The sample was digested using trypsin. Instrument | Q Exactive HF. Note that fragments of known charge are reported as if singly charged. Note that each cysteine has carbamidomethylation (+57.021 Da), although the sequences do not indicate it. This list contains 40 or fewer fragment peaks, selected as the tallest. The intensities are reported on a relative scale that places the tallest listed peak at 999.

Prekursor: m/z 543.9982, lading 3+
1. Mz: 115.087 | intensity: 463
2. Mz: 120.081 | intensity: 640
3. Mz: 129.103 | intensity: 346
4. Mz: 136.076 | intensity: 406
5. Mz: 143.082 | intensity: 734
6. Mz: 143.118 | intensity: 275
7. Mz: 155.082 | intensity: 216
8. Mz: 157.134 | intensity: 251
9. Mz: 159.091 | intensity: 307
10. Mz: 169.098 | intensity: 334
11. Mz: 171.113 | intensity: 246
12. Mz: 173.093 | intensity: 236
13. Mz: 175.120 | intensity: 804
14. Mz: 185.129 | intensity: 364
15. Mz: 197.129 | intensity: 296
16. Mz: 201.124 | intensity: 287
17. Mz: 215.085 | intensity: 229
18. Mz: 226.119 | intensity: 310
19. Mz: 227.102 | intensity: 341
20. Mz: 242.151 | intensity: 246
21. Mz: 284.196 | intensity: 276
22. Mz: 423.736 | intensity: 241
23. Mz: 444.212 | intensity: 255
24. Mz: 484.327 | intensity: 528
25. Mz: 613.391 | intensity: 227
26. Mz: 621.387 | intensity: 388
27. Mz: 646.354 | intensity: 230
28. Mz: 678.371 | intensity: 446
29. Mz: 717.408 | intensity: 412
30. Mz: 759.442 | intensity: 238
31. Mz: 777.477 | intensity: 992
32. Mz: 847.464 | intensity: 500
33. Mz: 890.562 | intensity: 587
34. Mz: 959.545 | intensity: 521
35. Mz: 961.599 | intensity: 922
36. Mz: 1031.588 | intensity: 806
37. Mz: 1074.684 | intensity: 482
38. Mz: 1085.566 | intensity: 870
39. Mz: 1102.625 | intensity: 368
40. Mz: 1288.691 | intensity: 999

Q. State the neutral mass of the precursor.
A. Evaluating 3 × (m/z − 1.00728) gives 1628.973 Da.

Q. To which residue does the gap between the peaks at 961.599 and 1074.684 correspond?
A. The difference is 113.085, which corresponds to leucine or isoleucine (L/I), residue mass 113.084.

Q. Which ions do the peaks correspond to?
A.
mz,ion
777.477,y7
961.599,y9
175.120,y1
143.082,b2
890.562,y8
484.327,y4
1074.684,y10
115.087,a2
621.387,y5
284.196,internal GLL
242.151,internal AGL

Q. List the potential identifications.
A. {"AAATAGLLALGVHPVLR": "very strong, 99%"}

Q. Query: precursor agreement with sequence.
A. The m/z calculates to 543.9981, so the error is +0.1 ppm.

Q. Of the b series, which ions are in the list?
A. b2.

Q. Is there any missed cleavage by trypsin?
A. Count: 0.